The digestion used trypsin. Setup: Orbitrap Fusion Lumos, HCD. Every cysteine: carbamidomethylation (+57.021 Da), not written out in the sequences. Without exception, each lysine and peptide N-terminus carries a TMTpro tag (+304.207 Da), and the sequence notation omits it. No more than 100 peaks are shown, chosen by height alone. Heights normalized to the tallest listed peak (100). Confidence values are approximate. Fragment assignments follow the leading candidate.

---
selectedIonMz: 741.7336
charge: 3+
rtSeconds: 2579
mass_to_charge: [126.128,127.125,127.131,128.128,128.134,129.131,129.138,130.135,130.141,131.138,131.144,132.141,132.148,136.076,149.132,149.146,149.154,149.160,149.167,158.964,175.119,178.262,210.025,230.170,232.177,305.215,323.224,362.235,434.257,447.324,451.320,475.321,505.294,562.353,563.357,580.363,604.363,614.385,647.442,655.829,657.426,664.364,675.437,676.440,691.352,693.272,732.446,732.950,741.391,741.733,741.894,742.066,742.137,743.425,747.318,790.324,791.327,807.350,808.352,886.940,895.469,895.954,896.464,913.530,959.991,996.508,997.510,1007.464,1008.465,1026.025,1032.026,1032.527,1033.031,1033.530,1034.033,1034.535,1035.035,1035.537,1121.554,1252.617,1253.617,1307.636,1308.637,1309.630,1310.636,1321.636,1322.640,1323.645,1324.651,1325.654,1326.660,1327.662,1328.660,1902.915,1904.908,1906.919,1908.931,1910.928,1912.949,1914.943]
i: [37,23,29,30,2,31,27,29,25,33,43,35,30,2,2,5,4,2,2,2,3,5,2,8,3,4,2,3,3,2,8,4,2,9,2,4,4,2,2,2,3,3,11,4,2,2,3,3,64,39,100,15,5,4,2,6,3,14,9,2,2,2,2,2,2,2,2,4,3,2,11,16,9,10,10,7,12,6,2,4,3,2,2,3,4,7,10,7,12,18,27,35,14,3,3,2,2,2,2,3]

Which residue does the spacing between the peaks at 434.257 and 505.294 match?
Here the gap is 71.037, a match for alanine (A) with its residue mass of 71.037.

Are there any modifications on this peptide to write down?
Negative.

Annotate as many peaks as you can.
y1 +K = 451.320; y2 +E = 580.363; y3 +Y = 743.425; y5 +AV = 913.530; y8^2+ +REE = 664.364; y12^2+ = 895.469; b1 +E = 434.257; b2 +A = 505.294; b3 +V = 604.363; b5 +YE = 896.464; b8^2+ +REE = 655.829; b9^2+ +A = 691.352; b12^2+ +VYE = 886.940; y2-18 = 562.353; precursor^3+ = 741.733; imm(Y) = 136.076; cleaved tag = 305.215; reporter = 126.128; reporter = 127.125; reporter = 127.131; reporter = 128.128; reporter = 128.134; reporter = 129.131; reporter = 129.138; reporter = 130.135; reporter = 130.141; reporter = 131.138; reporter = 131.144; reporter = 132.141; reporter = 132.148; y2-18 isotope = 563.357; precursor^3+ isotope = 742.066

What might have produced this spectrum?
EAVYEREEAVYEK, firm, 99%

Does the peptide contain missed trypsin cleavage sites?
Number missed: 1, directly after R6.

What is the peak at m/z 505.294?
The identity of the m/z 505.294 peak is b2: the first 2 residues (EA), charge 1+.

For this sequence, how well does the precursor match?
The calculated m/z comes out at 741.7311, for an error of +3.3 ppm.

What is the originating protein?
Titin (Ttn, A2ASS6), residues 9941 to 9953.